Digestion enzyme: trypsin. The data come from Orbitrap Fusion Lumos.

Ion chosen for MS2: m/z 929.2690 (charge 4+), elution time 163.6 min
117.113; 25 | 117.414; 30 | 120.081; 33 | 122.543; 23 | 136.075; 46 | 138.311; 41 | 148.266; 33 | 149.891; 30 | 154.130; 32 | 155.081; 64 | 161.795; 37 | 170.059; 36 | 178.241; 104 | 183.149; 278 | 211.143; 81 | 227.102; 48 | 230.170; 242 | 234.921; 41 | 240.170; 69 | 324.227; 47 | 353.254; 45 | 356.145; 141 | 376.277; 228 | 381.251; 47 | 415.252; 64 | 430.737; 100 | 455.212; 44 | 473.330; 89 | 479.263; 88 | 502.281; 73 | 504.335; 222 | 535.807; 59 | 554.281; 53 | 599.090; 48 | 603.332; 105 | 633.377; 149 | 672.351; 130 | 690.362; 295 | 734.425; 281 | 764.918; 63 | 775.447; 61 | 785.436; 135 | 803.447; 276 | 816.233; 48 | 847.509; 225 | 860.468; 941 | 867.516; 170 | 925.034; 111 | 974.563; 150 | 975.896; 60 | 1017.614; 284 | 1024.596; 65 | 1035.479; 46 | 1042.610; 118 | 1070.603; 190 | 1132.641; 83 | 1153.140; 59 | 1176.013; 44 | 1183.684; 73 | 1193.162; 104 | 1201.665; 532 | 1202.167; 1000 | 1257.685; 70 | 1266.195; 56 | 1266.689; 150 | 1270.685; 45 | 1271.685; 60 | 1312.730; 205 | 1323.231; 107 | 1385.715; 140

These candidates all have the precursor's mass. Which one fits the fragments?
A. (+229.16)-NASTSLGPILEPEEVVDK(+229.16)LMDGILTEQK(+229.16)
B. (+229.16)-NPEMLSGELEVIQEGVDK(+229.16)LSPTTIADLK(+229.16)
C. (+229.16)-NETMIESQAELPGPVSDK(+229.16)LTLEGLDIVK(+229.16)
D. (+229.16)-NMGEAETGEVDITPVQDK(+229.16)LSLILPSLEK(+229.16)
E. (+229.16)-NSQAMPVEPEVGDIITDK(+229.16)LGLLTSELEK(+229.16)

Option: A; peptide: (+229.16)-NASTSLGPILEPEEVVDK(+229.16)LMDGILTEQK(+229.16). b and y ion matches: 22 for A, 2 for B, 1 for C, 1 for D and 1 for E.

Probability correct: 99%
Matched peaks: y1 at 376.277; y2 at 504.335; y3 at 633.377; y4 at 734.425; y5 at 847.509; y7 at 1017.614; y8 at 1132.641; y11++ at 867.516; y12++ at 925.034; y13++ at 974.563; y16++ at 1153.140; y17++ at 1201.665; y18++ at 1266.195; b2 at 415.252; b3 at 502.281; b4 at 603.332; b5 at 690.362; b6 at 803.447; b7 at 860.468; b9 at 1070.603; b10 at 1183.684; b11 at 1312.730; y17-NH3++ at 1193.162; y18-NH3++ at 1257.685; b5-H2O at 672.351; b6-H2O at 785.436; a6 at 775.447; a9 at 1042.610; int. GP at 155.081; int. PI-CO at 183.149; int. PI at 211.143; int. EP at 227.102; int. PIL at 324.227; int. EPE at 356.145; int. LGPI at 381.251; int. PEEV at 455.212; int. PEEVV at 554.281; cleaved tag at 230.170; y17++ iso1 at 1202.167; y18++ iso1 at 1266.689